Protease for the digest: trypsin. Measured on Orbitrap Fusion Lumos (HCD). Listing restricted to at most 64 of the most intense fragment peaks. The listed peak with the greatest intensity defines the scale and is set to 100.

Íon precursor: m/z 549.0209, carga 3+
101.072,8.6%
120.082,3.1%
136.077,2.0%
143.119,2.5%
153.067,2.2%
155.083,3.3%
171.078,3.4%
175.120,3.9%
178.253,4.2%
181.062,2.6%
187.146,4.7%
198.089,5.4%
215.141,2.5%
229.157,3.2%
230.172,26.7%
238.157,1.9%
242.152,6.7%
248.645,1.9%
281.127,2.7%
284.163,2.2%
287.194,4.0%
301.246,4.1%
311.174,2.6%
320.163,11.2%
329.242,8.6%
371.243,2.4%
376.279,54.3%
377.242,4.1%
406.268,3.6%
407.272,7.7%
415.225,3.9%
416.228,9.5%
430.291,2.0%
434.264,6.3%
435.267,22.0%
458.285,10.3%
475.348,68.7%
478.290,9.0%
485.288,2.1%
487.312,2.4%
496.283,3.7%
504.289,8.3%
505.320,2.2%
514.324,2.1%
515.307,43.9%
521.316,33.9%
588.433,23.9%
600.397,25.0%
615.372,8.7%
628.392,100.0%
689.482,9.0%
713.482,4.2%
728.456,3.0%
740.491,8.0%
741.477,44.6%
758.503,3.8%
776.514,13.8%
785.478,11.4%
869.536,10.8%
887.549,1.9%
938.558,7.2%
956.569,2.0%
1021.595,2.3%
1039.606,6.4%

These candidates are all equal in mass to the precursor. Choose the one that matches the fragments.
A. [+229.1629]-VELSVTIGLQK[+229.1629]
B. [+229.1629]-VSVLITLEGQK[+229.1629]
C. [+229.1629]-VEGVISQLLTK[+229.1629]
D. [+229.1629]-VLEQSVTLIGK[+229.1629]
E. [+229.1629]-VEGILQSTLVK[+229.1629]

Which one? E, [+229.1629]-VEGILQSTLVK[+229.1629]. b and y ion matches: 3 for A, 2 for B, 4 for C, 3 for D and 12 for E.

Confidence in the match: near certain, 99%
Labelled peaks:
b4: 628.392
y2: 475.348
y1: 376.279
b5: 741.477
b3: 515.307
cleaved tag: 230.172
a4: 600.397
y3: 588.433
y5: 776.514
b6: 869.536
b2: 458.285
y4: 689.482
immonium Q: 101.072
b1: 329.242
b7-H2O: 938.558
internal-LQ: 242.152
b8-H2O: 1039.606
internal-TL-CO: 187.146
a5: 713.482
a1: 301.246
y5-H2O: 758.503
internal-TL: 215.141
a3: 487.312
a2: 430.291
b7: 956.569
y6-NH3: 887.549